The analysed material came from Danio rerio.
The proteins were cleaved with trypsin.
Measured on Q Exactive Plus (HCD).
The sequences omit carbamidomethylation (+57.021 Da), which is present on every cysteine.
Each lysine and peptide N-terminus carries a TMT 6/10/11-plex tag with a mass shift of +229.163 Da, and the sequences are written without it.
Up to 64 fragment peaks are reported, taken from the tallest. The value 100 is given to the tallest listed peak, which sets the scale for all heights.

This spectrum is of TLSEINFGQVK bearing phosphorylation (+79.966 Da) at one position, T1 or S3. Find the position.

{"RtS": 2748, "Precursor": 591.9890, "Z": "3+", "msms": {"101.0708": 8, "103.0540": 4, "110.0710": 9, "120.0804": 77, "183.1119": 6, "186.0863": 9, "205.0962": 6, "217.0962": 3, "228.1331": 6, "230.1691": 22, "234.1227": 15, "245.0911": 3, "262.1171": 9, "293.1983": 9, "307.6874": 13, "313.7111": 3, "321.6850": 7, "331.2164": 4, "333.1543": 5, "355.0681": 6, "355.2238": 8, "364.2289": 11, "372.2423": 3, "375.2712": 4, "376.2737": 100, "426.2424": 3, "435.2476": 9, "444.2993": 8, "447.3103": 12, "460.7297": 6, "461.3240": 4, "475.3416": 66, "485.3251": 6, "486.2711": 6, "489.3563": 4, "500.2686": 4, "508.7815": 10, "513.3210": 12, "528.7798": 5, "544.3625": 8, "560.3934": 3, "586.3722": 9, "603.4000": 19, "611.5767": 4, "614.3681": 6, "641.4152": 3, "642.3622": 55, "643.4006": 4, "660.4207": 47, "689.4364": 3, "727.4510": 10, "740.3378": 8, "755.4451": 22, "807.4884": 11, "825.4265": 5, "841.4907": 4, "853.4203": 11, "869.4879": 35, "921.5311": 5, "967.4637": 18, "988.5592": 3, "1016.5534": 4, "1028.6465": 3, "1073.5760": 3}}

Site assignment: S3 (TLS[+79.9663]EINFGQVK). For b_1 at 331.2164 and b_2 at 444.2993, S3 gives a match and placement on T1 gives none.

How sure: 99%
Peaks accounted for: 101.0708: immonium Q | 120.0804: immonium F | 186.0863: internal-GQ | 205.0962: internal-FG | 228.1331: internal-IN | 230.1691: intact tag | 234.1227: internal-NF-28 | 262.1171: internal-NF | 331.2164: b_1 | 333.1543: internal-FGQ | 376.2737: y_1 | 444.2993: b_2 | 475.3416: y_2 | 513.3210: b_3-98 | 586.3722: y_3-17 | 603.4000: y_3 | 642.3622: b_4-98 | 643.4006: y_4-17 | 660.4207: y_4 | 740.3378: b_4 | 755.4451: b_5-98 | 807.4884: y_5 | 825.4265: a_5 | 853.4203: b_5 | 869.4879: b_6-98 | 921.5311: y_6 | 967.4637: b_6 | 1016.5534: b_7-98 | 1073.5760: b_8-98